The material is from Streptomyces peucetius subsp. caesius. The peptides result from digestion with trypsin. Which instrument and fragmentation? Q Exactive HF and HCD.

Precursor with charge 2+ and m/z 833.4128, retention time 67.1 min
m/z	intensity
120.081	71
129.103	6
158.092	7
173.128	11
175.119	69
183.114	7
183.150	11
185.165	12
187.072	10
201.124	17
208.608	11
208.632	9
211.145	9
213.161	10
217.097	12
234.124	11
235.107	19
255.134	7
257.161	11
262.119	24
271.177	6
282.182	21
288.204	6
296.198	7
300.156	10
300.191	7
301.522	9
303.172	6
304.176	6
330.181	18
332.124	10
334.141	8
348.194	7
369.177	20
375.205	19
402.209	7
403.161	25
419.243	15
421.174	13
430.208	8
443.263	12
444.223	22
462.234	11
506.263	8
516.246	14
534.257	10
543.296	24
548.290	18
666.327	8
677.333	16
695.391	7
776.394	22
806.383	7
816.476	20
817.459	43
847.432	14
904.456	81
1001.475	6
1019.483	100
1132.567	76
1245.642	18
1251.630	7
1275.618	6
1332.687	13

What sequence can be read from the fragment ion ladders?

Precursor at m/z 833.4128 and 2+, hence neutral mass 1664.811 Da.

From a start of water plus a proton (19.018), the y ions read from the C-terminal end:
y1 175.119: +156.101 = R
y2 288.204: +113.085 = L/I
y3 419.243: +131.039 = M
y4 548.290: +129.047 = E
y5 677.333: +129.043 = E
y6 776.394: +99.061 = V
y7 847.432: +71.038 = A
y8 904.456: +57.024 = G
y9 1019.483: +115.027 = D
y10 1132.567: +113.084 = L/I
y11 1245.642: +113.075 = L/I
y12 1332.687: +87.045 = S
Going from the last y ion to the whole peptide (MH+): 333.13 = a gap (could be F + W, or M(+15.99) + W, in either order)

b-ion series, N-terminus onward, starting at 1.007 (a proton):
b? 187.072: +186.065 = a gap (could be W, or A + D, or E + G, in either order)
b? 334.141: +147.069 = F
b? 421.174: +87.033 = S
b? 534.257: +113.083 = L/I

Putting the steps together: [186.065 Da]FSLLDGAVEEMLR. This is not a full sequence. Each L may be isoleucine.

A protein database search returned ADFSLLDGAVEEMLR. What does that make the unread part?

186.065 = AD (calculated 186.064)
The whole peptide comes to 1664.808 Da, against 1664.811 measured.

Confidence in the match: 0.99
Assigned peaks:
120.081	immonium F
158.092	y1-NH3
173.128	internal SL-CO
175.119	y1
183.114	internal SL-H2O
187.072	b2
201.124	internal SL
217.097	internal FS-H2O
235.107	internal FS
271.177	y2-NH3
288.204	y2
300.156	internal AVE
330.181	internal FSL-H2O
334.141	b3
348.194	internal FSL
403.161	b4-H2O
419.243	y3
421.174	b4
444.223	y8-NH3++
506.263	a5
516.246	b5-H2O
534.257	b5
548.290	y4
677.333	y5
776.394	y6
847.432	y7
904.456	y8
1001.475	y9-H2O
1019.483	y9
1132.567	y10
1245.642	y11
1332.687	y12